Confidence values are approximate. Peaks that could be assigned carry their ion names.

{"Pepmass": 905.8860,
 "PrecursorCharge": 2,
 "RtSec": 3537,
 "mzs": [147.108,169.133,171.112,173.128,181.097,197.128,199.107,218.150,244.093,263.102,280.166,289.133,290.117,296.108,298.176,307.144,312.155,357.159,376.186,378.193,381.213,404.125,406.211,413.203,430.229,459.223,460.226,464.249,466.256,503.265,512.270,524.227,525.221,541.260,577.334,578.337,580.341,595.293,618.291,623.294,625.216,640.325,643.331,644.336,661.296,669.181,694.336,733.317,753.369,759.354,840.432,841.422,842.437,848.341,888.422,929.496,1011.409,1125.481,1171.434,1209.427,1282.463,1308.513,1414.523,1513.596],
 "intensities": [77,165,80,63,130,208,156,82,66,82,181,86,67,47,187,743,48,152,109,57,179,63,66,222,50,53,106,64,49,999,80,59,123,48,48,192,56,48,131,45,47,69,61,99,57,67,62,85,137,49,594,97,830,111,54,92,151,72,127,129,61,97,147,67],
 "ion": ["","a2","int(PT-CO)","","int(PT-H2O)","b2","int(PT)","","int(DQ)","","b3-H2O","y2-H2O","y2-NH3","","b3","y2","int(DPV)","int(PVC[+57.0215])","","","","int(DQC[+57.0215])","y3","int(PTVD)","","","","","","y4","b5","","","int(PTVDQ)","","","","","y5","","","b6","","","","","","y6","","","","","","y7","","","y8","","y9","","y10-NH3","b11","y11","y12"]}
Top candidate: VPTVDQC[+57.0215]YDDDPVC[+57.0215]K
Estimated confidence: 99%
Formula: C75H115N19O29S2 | Monoisotopic mass: 1809.7550 Da | Precursor error: +1.4 ppm | Explained intensity: 54% | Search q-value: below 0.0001 | Protein: NADH dehydrogenase [ubiquinone] 1 beta subcomplex subunit 10 (g.16703, A0A1B6FQ70) | Location: 52-66 | Stretches of unproven order: V1-P2, C14-K15

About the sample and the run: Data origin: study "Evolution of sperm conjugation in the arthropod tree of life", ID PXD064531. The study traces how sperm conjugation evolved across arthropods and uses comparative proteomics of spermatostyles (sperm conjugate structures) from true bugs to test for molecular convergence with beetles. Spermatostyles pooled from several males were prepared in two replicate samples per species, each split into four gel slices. Experimental condition: organism: Cuerna striata; material: spermatostyles (pooled from several males); extract: SDS-PAGE gel slice, in-gel tryptic digest; fraction: gel slice 3. Enzymatic digestion was performed using trypsin. Analysis was carried out on Orbitrap Fusion Lumos.